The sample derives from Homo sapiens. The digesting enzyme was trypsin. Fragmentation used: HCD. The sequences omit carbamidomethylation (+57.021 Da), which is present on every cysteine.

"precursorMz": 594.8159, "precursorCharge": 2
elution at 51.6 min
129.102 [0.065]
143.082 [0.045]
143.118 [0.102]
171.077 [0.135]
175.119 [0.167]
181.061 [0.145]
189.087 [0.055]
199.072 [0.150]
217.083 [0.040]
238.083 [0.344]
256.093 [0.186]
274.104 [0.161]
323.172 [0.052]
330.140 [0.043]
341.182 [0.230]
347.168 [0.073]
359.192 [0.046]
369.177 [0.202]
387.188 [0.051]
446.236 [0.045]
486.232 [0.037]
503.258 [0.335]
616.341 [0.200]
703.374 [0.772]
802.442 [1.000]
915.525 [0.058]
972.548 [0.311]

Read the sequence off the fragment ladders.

The neutral mass of the precursor (m/z 594.8159, 2+) is 1187.617 Da.

Take water plus a proton (19.018) as the start and read the y series from the C-terminus:
y1 175.119: +156.101 = R
y3 347.168: +172.049 = maybe D + G; order not shown
y4 446.236: +99.068 = V
y5 503.258: +57.022 = G
y6 616.341: +113.083 = L/I
y7 703.374: +87.033 = S
y8 802.442: +99.068 = V
y9 915.525: +113.083 = L/I
y10 972.548: +57.023 = G
The whole peptide (MH+) lies 216.08 above the last y ion, matching maybe D + T, or E + S; order not shown

Start at 1.007 (a proton) and follow the b series from the N-terminus:
b2 217.083: +216.076 = maybe D + T, or E + S; order not shown
b3 274.104: +57.021 = G
b4 387.188: +113.084 = L/I

That gives <gap 216.076>GLVSLGV<gap 172.049>R; these steps do not settle the rest. L stands for leucine or isoleucine, which have the same mass.

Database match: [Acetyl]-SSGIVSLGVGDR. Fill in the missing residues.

216.076 Da is [Acetyl]-SS, whose residues add up to 216.075.
172.049 Da is GD, whose residues add up to 172.048.
Total: 1187.615 Da calculated, 1187.617 Da from the precursor.

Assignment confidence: 0.99
What each peak is:
  802.442 y8
  703.374 y7
  503.258 y5
  972.548 y10
  369.177 b4-H2O
  616.341 y6
  256.093 b3-H2O
  175.119 y1
  274.104 b3
  199.072 b2-H2O
  347.168 y3
  915.525 y9
  189.087 a2
  387.188 b4
  359.192 a4
  446.236 y4
  330.140 y3-NH3
  217.083 b2
  486.232 y5-NH3